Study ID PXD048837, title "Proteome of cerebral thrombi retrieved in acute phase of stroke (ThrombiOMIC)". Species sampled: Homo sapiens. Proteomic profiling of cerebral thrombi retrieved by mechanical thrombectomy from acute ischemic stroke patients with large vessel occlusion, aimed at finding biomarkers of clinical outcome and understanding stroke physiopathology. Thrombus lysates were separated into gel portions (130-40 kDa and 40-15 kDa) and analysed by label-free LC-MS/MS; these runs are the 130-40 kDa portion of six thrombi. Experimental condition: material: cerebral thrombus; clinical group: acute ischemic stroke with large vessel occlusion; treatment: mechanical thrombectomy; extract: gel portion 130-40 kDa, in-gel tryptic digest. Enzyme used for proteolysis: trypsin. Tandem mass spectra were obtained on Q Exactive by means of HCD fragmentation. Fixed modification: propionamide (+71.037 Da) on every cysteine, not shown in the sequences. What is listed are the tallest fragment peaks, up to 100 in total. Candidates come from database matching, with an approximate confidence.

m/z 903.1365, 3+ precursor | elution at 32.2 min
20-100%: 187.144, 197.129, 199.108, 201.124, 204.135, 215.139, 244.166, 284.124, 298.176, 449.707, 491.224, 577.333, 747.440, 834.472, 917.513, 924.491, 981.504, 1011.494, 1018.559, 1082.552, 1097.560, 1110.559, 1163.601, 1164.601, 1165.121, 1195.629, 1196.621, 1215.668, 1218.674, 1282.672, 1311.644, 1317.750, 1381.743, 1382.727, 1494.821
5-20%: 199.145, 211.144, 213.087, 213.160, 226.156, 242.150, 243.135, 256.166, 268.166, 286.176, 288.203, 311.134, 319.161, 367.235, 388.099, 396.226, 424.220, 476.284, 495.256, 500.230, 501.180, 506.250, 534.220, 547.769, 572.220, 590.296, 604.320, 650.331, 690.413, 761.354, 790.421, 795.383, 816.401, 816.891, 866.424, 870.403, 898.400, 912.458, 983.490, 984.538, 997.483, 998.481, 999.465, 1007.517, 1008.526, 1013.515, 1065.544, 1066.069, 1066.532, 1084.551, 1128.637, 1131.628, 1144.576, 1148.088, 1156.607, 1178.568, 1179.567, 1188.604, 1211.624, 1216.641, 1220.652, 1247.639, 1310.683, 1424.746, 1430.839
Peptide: LTTPTYGDLNHLVSLTM(ox)SGITTSLR [secure]
Formula: C117H195N31O40S | Monoisotopic mass: 2706.3898 Da | Bonds covered: 16 of 24 | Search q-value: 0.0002 | Source protein: Tubulin beta-1 chain (TUBB1, Q9H4B7) | Organism: Homo sapiens
Interpreted peaks:
- 187.14: a2
- 197.13: b2-H2O
- 215.14: b2
- 288.20: y2
- 298.18: b3-H2O
- 476.28: y4
- 534.22: internal PTYGD
- 577.33: y5
- 690.41: y6
- 747.44: y7
- 834.47: y8
- 917.51: y9-CH4SO
- 981.50: y9
- 1007.52: y19-NH3++
- 1018.56: y10-CH4SO
- 1082.55: y10
- 1097.56: y20++
- 1148.09: y21++
- 1195.63: y11
- 1196.62: y22++
- 1218.67: y12-CH4SO
- 1282.67: y12
- 1381.74: y13
- 1494.82: y14